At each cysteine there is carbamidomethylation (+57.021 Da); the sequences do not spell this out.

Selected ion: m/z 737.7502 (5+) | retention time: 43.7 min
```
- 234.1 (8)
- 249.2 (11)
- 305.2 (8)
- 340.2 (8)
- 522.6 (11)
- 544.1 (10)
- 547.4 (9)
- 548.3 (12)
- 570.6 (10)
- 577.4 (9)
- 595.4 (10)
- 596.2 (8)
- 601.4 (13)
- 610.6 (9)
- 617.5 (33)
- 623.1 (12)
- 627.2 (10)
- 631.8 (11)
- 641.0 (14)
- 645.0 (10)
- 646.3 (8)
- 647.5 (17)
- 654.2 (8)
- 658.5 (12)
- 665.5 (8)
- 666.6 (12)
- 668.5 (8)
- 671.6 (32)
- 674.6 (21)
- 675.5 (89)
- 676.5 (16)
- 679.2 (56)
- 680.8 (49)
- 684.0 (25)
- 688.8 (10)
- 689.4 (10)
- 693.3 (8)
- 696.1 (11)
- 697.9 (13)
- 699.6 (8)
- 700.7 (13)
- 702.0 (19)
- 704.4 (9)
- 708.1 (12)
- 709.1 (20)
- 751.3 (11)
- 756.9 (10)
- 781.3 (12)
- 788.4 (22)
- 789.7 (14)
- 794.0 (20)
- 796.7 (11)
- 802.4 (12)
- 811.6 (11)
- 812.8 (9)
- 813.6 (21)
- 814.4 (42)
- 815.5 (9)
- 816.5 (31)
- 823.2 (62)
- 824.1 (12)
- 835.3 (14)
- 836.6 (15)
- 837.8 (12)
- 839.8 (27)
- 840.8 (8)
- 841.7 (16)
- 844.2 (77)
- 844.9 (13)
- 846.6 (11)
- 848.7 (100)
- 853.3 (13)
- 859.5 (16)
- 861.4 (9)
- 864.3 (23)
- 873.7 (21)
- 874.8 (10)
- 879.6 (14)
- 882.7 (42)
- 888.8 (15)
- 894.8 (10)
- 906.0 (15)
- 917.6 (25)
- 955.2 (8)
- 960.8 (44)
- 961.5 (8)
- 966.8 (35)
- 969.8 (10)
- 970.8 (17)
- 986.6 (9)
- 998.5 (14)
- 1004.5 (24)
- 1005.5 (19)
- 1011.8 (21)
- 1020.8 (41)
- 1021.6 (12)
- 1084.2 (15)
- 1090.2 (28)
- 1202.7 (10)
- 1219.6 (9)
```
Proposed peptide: LYPQAQHSHYPHYSASATPNQSGGTSEIQELASK
How sure: 99%
Other contenders: nothing close
Modifications: none; Calculated mass: 3683.7241 Da; Precursor mass error: -2.6 ppm; Bonds covered: 9 of 33; Protein: Purine-rich element-binding protein gamma (Purg, Q8R4E6); Protein positions: 33-66; Neutral mass: 3683.715 Da; Order not shown by the fragments: L1-T18, P19-S22, G23-T25, E30-L31, S33-K34
Explained peaks: 234.1 [y2], 249.2 [a2], 305.2 [y3], 547.4 [y5], 675.5 [y6], 676.5 [y6 13C], 680.8 [b18(3+)], 788.4 [y7], 823.2 [b22(3+)], 917.6 [y8], 966.8 [b27(3+)], 1004.5 [y9], 1005.5 [y9 13C], 1020.8 [b18(2+)], 1219.6 [y12]

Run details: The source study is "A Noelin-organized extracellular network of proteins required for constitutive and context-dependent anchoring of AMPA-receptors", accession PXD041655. Organisms in this study: Mus musculus and Rattus norvegicus. Digested with trypsin. Peptides were fragmented with CID. Fragment m/z values are accurate only to about 0.5.